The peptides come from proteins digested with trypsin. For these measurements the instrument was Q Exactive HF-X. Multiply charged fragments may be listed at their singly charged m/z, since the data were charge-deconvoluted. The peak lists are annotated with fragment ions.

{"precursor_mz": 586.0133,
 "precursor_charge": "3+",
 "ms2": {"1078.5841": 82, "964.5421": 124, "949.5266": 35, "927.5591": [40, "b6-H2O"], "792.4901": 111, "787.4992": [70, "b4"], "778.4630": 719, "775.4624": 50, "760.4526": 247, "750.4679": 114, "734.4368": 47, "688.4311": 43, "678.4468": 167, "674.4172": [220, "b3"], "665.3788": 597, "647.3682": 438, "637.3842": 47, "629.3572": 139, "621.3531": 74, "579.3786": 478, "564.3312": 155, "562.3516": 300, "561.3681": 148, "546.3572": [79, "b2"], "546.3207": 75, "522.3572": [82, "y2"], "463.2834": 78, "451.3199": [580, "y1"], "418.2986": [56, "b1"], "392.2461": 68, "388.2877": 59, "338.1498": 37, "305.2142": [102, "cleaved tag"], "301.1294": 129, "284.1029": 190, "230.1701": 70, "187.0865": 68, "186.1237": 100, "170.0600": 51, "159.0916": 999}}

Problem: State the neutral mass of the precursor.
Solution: (m/z − 1.00728) × 3 = 1755.018 Da.

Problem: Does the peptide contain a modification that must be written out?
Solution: Yes. Modification(s): a TMTpro tag on the N-terminus, oxidation on M9 and a TMTpro tag on K11.

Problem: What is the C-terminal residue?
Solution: K, that is, lysine.

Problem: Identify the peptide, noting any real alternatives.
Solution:
- [TMTpro]-IQQLASAAM[Oxidation]AK[TMTpro] [0.85]
- another sequence or form [0.15]